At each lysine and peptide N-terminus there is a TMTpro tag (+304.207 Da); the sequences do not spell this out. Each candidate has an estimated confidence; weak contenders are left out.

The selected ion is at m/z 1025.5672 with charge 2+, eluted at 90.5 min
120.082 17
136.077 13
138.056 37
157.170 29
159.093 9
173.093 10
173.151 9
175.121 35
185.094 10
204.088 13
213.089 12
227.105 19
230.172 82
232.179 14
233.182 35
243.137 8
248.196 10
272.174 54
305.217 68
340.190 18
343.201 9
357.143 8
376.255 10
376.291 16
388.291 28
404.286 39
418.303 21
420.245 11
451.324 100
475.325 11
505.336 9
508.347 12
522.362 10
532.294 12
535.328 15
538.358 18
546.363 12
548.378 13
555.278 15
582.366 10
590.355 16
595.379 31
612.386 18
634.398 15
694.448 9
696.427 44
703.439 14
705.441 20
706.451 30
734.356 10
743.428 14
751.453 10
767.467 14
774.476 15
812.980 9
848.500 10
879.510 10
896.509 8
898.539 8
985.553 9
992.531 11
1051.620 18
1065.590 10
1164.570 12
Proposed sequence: VAHMIEWQGWGK (fairly high, 90%)
Modified residues: only the fixed ones | Elemental formula: C83[13C]14H146N20[15N]4O22S | Error: +4.1 ppm | Matched intensity: 26% | Backbone bonds with an ion: 9 of 11 | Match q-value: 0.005 | Protein: Protein FAM131B (Fam131b, Q3TY60) | Position in protein: 82-93 | Precursor neutral mass: 2049.120 Da
Assigned peaks:
120.082 17 n/a
136.077 13 n/a
138.056 37 n/a
157.170 29 n/a
159.093 9 immonium W
173.093 10 n/a
173.151 9 n/a
175.121 35 n/a
185.094 10 n/a
204.088 13 n/a
213.089 12 n/a
227.105 19 n/a
230.172 82 n/a
232.179 14 n/a
233.182 35 n/a
243.137 8 n/a
248.196 10 n/a
272.174 54 n/a
305.217 68 intact tag
340.190 18 n/a
343.201 9 n/a
357.143 8 n/a
376.255 10 n/a
376.291 16 a1
388.291 28 n/a
404.286 39 b1
418.303 21 n/a
420.245 11 n/a
451.324 100 y1
475.325 11 b2
505.336 9 n/a
508.347 12 y2
522.362 10 n/a
532.294 12 n/a
535.328 15 n/a
538.358 18 n/a
546.363 12 n/a
548.378 13 n/a
555.278 15 n/a
582.366 10 n/a
590.355 16 n/a
595.379 31 n/a
612.386 18 b3
634.398 15 n/a
694.448 9 n/a
696.427 44 n/a
703.439 14 n/a
705.441 20 n/a
706.451 30 n/a
734.356 10 n/a
743.428 14 b4
751.453 10 y4
767.467 14 n/a
774.476 15 n/a
812.980 9 n/a
848.500 10 n/a
879.510 10 y5
896.509 8 n/a
898.539 8 n/a
985.553 9 b6
992.531 11 n/a
1051.620 18 n/a
1065.590 10 y6
1164.570 12 n/a

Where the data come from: Organism of origin: Mus musculus. Conditions of this sample: run type: fraction series; material: neocortex; fraction: basic pH fraction 30. The digestion used trypsin. Which instrument and fragmentation? Orbitrap Exploris 480 and HCD.